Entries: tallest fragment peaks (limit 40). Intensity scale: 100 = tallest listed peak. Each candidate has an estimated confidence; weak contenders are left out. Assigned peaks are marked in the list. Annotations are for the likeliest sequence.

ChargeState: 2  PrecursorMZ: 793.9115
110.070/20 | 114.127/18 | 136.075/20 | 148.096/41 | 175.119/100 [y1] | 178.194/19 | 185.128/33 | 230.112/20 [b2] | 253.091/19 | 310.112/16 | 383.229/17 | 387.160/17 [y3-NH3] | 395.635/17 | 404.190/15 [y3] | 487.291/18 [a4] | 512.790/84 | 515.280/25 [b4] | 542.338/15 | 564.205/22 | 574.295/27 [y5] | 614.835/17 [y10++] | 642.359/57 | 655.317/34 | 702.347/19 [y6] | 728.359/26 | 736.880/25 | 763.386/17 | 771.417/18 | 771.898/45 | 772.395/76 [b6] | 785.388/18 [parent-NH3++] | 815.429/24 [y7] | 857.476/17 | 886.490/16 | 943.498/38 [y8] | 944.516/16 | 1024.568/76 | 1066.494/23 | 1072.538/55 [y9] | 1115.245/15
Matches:
* (me2)-SNEK(me2)EQLQGLNDR - fairly confident, 90%
Cleavages seen: 9 of 12
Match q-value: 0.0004
Organism: Mus musculus

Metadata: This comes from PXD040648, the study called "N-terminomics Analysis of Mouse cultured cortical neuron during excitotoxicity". The sample was sourced from Mus musculus. The sample: strain: C57BL/6; material: primary cortical neurons (embryonic, 7 days in vitro); medium: neurobasal medium with B27; extract: N-terminal peptide enrichment (TAILS); fraction: fraction 1. The protease used was trypsin. Instrument = LTQ Orbitrap; fragmentation = HCD.